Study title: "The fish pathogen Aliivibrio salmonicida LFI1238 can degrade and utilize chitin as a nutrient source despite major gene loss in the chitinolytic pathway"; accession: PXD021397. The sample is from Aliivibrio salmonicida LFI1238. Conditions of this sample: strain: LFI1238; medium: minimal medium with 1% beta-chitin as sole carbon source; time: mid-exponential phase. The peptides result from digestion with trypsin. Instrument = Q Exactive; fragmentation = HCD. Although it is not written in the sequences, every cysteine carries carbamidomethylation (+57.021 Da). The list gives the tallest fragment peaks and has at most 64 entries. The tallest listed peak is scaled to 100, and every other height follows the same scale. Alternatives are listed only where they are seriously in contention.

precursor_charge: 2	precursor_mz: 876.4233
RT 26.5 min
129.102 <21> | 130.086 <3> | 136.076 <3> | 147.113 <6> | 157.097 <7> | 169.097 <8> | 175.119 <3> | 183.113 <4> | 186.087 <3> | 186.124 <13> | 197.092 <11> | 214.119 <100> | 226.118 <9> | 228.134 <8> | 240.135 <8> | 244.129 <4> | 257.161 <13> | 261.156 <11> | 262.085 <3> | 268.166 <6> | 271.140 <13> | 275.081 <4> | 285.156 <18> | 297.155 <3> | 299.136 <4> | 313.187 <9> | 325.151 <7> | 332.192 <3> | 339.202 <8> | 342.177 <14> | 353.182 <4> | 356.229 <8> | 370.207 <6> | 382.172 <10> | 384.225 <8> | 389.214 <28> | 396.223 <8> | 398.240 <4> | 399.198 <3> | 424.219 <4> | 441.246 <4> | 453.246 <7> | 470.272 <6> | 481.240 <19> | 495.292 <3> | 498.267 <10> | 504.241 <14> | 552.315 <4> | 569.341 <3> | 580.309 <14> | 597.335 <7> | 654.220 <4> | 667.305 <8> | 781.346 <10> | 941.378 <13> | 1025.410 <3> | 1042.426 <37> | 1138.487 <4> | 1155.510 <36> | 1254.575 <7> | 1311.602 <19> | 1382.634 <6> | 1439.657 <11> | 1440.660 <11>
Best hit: VNVGAGVITCNYDGANK
Est. probability: 0.98
Elemental formula: C73H118N22O26S
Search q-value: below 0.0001
Protein: Bifunctional protein GlmU (glmU, B6EHG2)
Protein positions: 373-389
Precursor neutral mass: 1750.832 Da
Assigned peaks:
129.102 <21> <y1-H2O> | 130.086 <3> <y1-NH3> | 136.076 <3> <immonium Y> | 147.113 <6> <y1> | 157.097 <7> <int. VG> | 169.097 <8> <?> | 175.119 <3> <?> | 183.113 <4> <?> | 186.087 <3> <int. AN> | 186.124 <13> <a2> | 197.092 <11> <b2-NH3> | 214.119 <100> <b2> | 226.118 <9> <?> | 228.134 <8> <int. VGA> | 240.135 <8> <?> | 244.129 <4> <y2-NH3> | 257.161 <13> <?> | 261.156 <11> <y2> | 262.085 <3> <int. TC> | 268.166 <6> <?> | 271.140 <13> <int. NVG> | 275.081 <4> <int. CN> | 285.156 <18> <int. VGAG> | 297.155 <3> <?> | 299.136 <4> <?> | 313.187 <9> <b3> | 325.151 <7> <?> | 332.192 <3> <y3> | 339.202 <8> <?> | 342.177 <14> <int. NVGA> | 353.182 <4> <b4-NH3> | 356.229 <8> <?> | 370.207 <6> <b4> | 382.172 <10> <?> | 384.225 <8> <?> | 389.214 <28> <y4> | 396.223 <8> <?> | 398.240 <4> <?> | 399.198 <3> <?> | 424.219 <4> <b5-NH3> | 441.246 <4> <b5> | 453.246 <7> <?> | 470.272 <6> <a6> | 481.240 <19> <b6-NH3> | 495.292 <3> <?> | 498.267 <10> <b6> | 504.241 <14> <y5> | 552.315 <4> <?> | 569.341 <3> <a7> | 580.309 <14> <b7-NH3> | 597.335 <7> <b7> | 654.220 <4> <?> | 667.305 <8> <y6> | 781.346 <10> <y7> | 941.378 <13> <y8> | 1025.410 <3> <?> | 1042.426 <37> <y9> | 1138.487 <4> <y10-NH3> | 1155.510 <36> <y10> | 1254.575 <7> <y11> | 1311.602 <19> <y12> | 1382.634 <6> <y13> | 1439.657 <11> <y14> | 1440.660 <11> <y14 M+1>